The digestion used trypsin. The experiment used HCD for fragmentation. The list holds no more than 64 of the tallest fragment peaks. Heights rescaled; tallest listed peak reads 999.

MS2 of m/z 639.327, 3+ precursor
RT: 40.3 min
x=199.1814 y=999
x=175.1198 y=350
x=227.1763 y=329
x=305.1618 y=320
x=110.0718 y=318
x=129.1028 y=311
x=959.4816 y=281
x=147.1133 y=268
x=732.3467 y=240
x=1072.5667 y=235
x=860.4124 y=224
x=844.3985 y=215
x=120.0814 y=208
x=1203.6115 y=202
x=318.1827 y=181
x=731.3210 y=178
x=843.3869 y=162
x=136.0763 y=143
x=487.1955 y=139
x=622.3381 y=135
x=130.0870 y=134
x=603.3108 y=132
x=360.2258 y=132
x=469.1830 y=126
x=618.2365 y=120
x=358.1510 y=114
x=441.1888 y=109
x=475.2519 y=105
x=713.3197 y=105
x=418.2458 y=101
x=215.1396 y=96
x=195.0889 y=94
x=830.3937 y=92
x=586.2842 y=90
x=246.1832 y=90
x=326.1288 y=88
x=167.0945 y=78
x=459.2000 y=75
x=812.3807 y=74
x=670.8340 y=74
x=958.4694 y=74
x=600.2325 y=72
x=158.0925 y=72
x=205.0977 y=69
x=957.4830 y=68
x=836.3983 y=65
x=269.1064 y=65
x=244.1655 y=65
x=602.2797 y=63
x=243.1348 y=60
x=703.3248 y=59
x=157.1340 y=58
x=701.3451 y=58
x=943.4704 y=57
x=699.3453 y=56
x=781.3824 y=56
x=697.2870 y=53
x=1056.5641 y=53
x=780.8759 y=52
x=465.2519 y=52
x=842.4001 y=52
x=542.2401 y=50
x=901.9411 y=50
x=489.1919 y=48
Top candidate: LLEYGHMLVQEQDNVK (99%)
PTMs: none | Theoretical neutral mass: 1914.9509 Da | Share of listed intensity explained: 67% | Backbone bonds with an ion: 15 of 15 | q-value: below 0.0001 | Precursor neutral mass: 1914.959 Da
Ion assignments: 110.0718 imm H | 129.1028 y1-H2O | 130.0870 y1-NH3 | 136.0763 imm Y | 147.1133 y1 | 167.0945 internal GH-CO | 195.0889 internal GH | 199.1814 a2 | 215.1396 internal LE-CO | 227.1763 b2 | 243.1348 internal LE | 246.1832 y2 | 269.1064 internal HM | 326.1288 internal GHM | 358.1510 internal YGH | 360.2258 y3 | 475.2519 y4 | 487.1955 internal EYGH | 489.1919 internal YGHM | 586.2842 y5-NH3 | 603.3108 y5 | 670.8340 y11++ | 699.3453 y12++ | 732.3467 y6 | 780.8759 y13++ | 781.3824 y13++ isotope | 836.3983 y14-H2O++ | 842.4001 y7-H2O | 843.3869 y7-NH3 | 844.3985 b7 | 860.4124 y7 | 901.9411 y15++ | 957.4830 b8 | 959.4816 y8 | 1056.5641 b9 | 1072.5667 y9 | 1203.6115 y10